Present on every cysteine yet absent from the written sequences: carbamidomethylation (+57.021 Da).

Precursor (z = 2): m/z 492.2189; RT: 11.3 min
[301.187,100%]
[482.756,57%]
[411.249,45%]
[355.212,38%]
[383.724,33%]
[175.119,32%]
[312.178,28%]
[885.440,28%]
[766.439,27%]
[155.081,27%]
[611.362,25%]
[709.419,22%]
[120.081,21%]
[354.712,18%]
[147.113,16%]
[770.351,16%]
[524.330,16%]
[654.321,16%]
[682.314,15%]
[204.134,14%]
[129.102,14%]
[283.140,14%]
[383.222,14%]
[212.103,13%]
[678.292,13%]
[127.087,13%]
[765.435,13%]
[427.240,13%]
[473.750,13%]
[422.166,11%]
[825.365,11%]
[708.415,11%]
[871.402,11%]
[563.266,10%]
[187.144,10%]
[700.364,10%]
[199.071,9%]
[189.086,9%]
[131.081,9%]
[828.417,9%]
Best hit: GTFDN[Deamidated]AETK
Estimated confidence: fair, 75%
Measured neutral mass: 982.423 Da
Annotation:
120.08  immonium F
129.10  y1-H2O
131.08  a2
147.11  y1
563.27  y5
678.29  y6
825.37  y7

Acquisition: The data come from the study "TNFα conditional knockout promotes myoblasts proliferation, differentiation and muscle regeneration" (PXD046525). Sample organism: Mus musculus. The sample: material: primary myoblasts; genotype: floxed control (Tnf flox); time: 2 days differentiation; extract: nuclear protein fraction. The digestion used trypsin. Acquisition details: instrument Orbitrap Exploris 480, fragmentation HCD.